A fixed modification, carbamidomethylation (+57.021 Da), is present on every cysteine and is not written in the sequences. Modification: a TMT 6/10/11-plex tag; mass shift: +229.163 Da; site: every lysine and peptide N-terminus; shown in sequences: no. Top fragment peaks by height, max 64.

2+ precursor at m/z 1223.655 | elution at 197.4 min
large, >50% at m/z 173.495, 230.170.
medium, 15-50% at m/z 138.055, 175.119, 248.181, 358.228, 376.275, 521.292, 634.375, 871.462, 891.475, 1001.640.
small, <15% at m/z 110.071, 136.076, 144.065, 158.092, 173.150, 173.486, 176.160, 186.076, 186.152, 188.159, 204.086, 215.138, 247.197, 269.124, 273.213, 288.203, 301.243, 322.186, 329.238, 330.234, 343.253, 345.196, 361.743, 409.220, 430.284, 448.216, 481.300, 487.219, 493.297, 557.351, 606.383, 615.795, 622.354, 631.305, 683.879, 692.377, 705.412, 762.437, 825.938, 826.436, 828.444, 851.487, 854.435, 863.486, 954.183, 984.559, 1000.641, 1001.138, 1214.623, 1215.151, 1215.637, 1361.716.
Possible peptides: {"QYLAGELEVELTPQGTLAER": "99%"}
Mods: only the fixed ones; Bond coverage: 9 of 19; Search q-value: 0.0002; Measured neutral mass: 2445.295 Da; Residues the ladder does not order: L7-E10, L11-T12, P13-E19
Peak identities: 136.076 is imm(Y) | 158.092 is y1-NH3 | 175.119 is y1 | 230.170 is whole tag | 330.234 is a1 | 358.228 is b1 | 493.297 is a2 | 521.292 is b2 | 606.383 is a3 | 634.375 is b3 | 705.412 is b4 | 762.437 is b5 | 854.435 is y8-NH3 | 863.486 is a6 | 871.462 is y8 | 891.475 is b6 | 1215.637 is b9-NH3 | 1361.716 is b10

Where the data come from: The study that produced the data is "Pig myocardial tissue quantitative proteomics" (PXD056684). The sample comes from Sus scrofa domesticus. Conditions of this sample: strain: Large White; material: myocardial tissue. Digestion enzyme: trypsin. Acquisition details: instrument Orbitrap Fusion, fragmentation HCD.